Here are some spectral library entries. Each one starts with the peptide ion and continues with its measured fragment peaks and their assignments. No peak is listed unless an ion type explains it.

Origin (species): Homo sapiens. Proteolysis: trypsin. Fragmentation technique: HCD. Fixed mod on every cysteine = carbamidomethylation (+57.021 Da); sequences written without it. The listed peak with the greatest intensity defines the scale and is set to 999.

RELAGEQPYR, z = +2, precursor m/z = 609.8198
129.068 64 int AG
157.136 31 int LA-CO
175.122 135 y1
185.132 31 int LA
187.075 155 int GE
215.143 573 int EL-CO
225.127 86 int EL-H2O
240.102 55 int EQ-H2O
243.138 183 int EL
258.113 156 int EQ
315.136 49 int GEQ
338.188 31 y2
366.184 29 y6-H2O^2
386.174 49 int AGEQ
410.708 71 y7^2
418.216 52 y3-NH3
435.243 706 y3
545.294 56 y4-H2O
546.279 87 y4-NH3
563.304 424 y4
692.349 172 y5
731.362 30 y6-H2O
732.350 54 y6-NH3
749.371 679 y6
820.409 999 y7
Confidence: very strong

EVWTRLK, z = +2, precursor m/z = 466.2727
129.103 129 y1-H2O
130.087 80 y1-NH3
147.113 91 y1
159.092 569 immonium W
201.124 733 a2
211.108 120 b2-H2O
229.119 84 b2
258.157 42 int TR
260.197 40 y2
343.703 168 y5-NH3^2
352.217 249 y5^2
397.189 67 b3-H2O
401.752 41 y6^2
416.299 173 y3
444.235 69 int WTR
457.267 371 precursor-H2O^2
499.336 83 y4-H2O
517.347 595 y4
654.339 163 b5-H2O
672.348 39 b5
685.418 74 y5-H2O
686.404 103 y5-NH3
703.426 999 y5
785.437 51 b6
Confidence: very strong

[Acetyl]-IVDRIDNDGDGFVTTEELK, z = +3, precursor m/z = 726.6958
120.081 999 immonium F
128.108 234 a1
129.103 198 y1-H2O
147.113 205 y1
201.124 79 int VT
231.098 81 int TE
259.093 82 int EE
619.328 211 y5
720.378 850 y6
720.694 78 precursor-H2O^3
754.417 120 b6
819.446 893 y7
1040.486 74 b9
1138.556 102 y10
1155.539 183 b10
1195.582 89 y11
1212.546 507 b11
1359.607 189 b12
Confidence: strong

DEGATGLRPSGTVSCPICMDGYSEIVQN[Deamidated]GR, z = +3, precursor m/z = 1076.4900
133.043 226 immonium C(cam)
175.119 100 y1
183.149 294 int PI-CO
211.144 111 int PI
232.141 625 y2
302.098 192 b3
347.167 595 y3
371.175 251 int CPI
407.105 127 int CMD
475.226 708 y4
574.295 807 y5
617.243 241 int PICMD
687.380 360 y6
735.837 182 b15-H2O^2
744.842 172 b15^2
765.322 124 y13^2
765.825 149 y13^2 isotope
793.368 129 b16^2
800.391 548 b8
816.422 355 y7
849.911 122 b17^2
870.392 661 y15^2
903.455 999 y8
929.926 115 b18^2
950.405 165 y16^2
1066.515 218 y9
1123.540 608 y10
1142.545 168 b12
1238.566 594 y11
1241.614 415 b13
1328.647 359 b14
1369.608 428 y12
1377.630 102 y25^2
1488.675 794 b15
1529.637 508 y13
1698.813 186 b17
1699.815 215 b17 isotope
1739.776 236 y15
Confidence: very strong

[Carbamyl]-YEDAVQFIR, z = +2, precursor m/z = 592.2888
207.076 451 b1
288.201 107 y2
435.268 241 y3
451.144 240 b3
522.183 186 b4
563.328 559 y4
662.396 525 y5
733.434 411 y6
848.460 999 y7
959.490 96 y8-H2O
977.503 568 y8
Confidence: very strong